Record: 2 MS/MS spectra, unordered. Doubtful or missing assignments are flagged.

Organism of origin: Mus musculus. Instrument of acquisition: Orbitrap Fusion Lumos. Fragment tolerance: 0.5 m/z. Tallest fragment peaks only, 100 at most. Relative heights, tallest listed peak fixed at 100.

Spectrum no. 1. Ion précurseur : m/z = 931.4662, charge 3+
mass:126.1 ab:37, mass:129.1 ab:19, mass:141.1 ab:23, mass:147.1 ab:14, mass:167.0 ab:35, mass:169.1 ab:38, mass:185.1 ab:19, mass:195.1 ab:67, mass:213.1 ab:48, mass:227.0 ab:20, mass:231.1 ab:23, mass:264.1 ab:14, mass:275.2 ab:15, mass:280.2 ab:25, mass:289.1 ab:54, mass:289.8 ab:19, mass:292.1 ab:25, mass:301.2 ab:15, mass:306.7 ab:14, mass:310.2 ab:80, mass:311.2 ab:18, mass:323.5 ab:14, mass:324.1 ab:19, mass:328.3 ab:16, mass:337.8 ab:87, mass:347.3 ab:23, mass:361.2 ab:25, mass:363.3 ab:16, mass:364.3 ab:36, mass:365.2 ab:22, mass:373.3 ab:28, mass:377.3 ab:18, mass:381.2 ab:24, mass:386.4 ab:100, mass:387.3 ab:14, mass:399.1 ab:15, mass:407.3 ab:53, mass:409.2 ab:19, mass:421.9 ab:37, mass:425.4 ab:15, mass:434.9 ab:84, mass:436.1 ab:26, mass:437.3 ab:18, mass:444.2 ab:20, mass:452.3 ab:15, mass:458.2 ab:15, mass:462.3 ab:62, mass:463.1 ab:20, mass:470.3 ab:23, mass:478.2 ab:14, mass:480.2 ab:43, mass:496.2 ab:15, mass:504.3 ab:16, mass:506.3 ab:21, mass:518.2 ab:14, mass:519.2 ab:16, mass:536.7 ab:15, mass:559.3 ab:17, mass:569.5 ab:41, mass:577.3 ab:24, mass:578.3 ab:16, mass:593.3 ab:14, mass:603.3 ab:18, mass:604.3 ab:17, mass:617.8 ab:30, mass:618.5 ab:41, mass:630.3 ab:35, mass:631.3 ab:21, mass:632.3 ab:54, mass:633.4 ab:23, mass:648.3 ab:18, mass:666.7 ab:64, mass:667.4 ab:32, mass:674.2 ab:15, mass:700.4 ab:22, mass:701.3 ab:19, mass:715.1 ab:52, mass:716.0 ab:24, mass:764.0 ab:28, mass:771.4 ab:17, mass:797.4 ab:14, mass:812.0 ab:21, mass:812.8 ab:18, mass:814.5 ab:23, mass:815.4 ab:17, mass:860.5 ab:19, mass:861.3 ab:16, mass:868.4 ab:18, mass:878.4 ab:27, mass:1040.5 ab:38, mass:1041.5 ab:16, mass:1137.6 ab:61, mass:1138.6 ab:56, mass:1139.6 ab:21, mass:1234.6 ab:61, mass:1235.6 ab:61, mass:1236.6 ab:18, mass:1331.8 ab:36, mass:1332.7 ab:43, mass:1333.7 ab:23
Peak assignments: 147.1 y1 +K | 347.3 y3 +SL | 632.3 y6 +PST | 1235.6 y11 | 1332.7 y12 +P | 764.0 y14(2+) +PP | 231.1 b2 +ET | 328.3 b3 +P | 399.1 b4 +A | 496.2 b5 +P | 593.3 b6 +P | 878.4 b9 +PST | 129.1 y1-H2O | 814.5 y8-H3PO4 | 1040.5 y10-H3PO4 | 1137.6 y11-H3PO4 | 1234.6 y12-H3PO4 | 213.1 b2-H2O | 310.2 b3-H2O | 381.2 b4-H2O | 478.2 b5-H2O | 666.7 y13-H3PO4(2+) or y12(2+) | 715.1 y14-H3PO4(2+) or y13(2+) | 860.5 b9-H2O or y17-H3PO4(2+) | 633.4 y6 M+1 | 1236.6 y11 M+1 | 1333.7 y12 M+1
Possible sequences:
#1 ETPAPPPSTPPPPPPPPPEIS[Phospho]PSTSLK	high

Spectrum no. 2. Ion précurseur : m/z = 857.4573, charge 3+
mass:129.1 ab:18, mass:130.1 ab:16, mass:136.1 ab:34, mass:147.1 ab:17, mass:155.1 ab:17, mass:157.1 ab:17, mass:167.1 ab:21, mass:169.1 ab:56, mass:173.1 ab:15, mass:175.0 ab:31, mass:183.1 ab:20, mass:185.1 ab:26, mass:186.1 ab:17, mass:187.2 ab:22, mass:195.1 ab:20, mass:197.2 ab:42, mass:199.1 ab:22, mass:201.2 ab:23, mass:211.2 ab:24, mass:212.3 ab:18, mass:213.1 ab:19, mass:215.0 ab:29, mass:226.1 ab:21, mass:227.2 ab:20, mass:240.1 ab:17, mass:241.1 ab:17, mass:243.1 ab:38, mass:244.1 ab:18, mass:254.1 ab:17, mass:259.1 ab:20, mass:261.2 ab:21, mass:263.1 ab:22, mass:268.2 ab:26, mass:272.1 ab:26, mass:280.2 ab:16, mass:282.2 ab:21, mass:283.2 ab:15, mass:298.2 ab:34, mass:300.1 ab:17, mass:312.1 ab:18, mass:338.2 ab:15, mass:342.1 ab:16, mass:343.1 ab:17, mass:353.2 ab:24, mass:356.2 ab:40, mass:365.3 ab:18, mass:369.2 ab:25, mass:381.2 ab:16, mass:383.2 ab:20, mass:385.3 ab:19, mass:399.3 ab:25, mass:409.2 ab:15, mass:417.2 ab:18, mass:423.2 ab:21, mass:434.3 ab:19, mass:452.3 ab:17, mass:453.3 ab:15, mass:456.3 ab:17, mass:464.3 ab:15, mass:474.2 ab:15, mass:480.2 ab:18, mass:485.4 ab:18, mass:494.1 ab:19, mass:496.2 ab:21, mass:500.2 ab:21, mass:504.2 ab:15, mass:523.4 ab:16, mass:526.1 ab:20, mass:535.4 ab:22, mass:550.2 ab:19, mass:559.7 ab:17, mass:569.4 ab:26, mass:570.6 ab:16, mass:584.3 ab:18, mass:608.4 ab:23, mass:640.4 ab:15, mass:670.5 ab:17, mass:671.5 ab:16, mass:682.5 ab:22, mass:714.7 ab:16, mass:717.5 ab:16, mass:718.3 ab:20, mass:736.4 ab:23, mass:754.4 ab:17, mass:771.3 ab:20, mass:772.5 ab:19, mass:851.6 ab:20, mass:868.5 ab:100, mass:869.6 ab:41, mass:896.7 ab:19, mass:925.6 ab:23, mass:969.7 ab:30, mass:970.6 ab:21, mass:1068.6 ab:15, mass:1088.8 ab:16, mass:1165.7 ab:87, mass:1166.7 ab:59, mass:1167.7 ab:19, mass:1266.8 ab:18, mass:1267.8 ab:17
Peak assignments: no ion series assigned
Possible sequences: none found